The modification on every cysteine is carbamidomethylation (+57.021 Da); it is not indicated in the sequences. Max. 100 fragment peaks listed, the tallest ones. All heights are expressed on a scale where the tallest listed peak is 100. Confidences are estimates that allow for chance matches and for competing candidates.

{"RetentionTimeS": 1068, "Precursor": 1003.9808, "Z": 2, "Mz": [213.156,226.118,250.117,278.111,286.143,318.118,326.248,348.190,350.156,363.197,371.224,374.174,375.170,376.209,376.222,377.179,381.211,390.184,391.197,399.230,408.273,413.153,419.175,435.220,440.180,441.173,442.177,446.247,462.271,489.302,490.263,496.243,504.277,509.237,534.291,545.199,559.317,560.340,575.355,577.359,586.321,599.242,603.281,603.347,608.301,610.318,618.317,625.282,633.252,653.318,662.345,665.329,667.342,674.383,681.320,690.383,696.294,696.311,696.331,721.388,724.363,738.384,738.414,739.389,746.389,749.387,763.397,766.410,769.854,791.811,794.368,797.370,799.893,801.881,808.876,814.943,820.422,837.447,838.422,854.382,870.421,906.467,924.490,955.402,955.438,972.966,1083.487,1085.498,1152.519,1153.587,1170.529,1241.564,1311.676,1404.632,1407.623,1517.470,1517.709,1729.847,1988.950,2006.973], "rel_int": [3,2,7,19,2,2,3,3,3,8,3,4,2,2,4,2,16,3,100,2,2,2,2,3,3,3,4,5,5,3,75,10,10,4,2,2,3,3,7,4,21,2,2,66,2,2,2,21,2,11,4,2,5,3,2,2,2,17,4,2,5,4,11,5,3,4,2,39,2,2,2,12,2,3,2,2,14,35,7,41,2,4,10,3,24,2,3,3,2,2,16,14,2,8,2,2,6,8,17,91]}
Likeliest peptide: NYLVLYASQTGTAEDYAK
Posterior probability: 90%
Modified residues: none
Monoisotopic mass: 2005.9633 Da
Bond coverage: 14 of 17
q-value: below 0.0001
Protein match: NADPH--cytochrome P450 reductase (NCP1, P16603)
Protein positions: 60-77
Precursor neutral mass: 2005.947 Da
Marked peaks:
| m/z | ion |
|---|---|
| 250.117 | a2 |
| 278.111 | b2 |
| 348.190 | internal-LYA |
| 363.197 | a3 |
| 374.174 | b3-NH3 |
| 376.222 | internal-YLV |
| 381.211 | y3 |
| 391.197 | b3 |
| 435.220 | internal-LYAS |
| 462.271 | a4 |
| 490.263 | b4 |
| 496.243 | y4 |
| 575.355 | a5 |
| 586.321 | b5-NH3 |
| 603.347 | b5 |
| 625.282 | y5 |
| 696.311 | y6 |
| 738.414 | a6 |
| 749.387 | b6-NH3 |
| 766.410 | b6 |
| 797.370 | y7 |
| 799.893 | y15-H2O 2+ |
| 820.422 | b7-NH3 |
| 837.447 | b7 |
| 854.382 | y8 |
| 906.467 | b8-H2O |
| 924.490 | b8 |
| 955.438 | y9 |
| 1083.487 | y10 |
| 1152.519 | y11-H2O |
| 1153.587 | b10 |
| 1170.529 | y11 |
| 1241.564 | y12 |
| 1311.676 | b12 |
| 1404.632 | y13 |
| 1517.709 | y14 |
| 1729.847 | y16 |
| 2006.973 | prec |

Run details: Source organism: Saccharomyces cerevisiae. Experimental condition: strain: BY4741; material: isolated vacuoles; genotype: vps35 deletion; time: stationary phase. The digest was prepared with trypsin. Acquisition instrument: timsTOF Pro.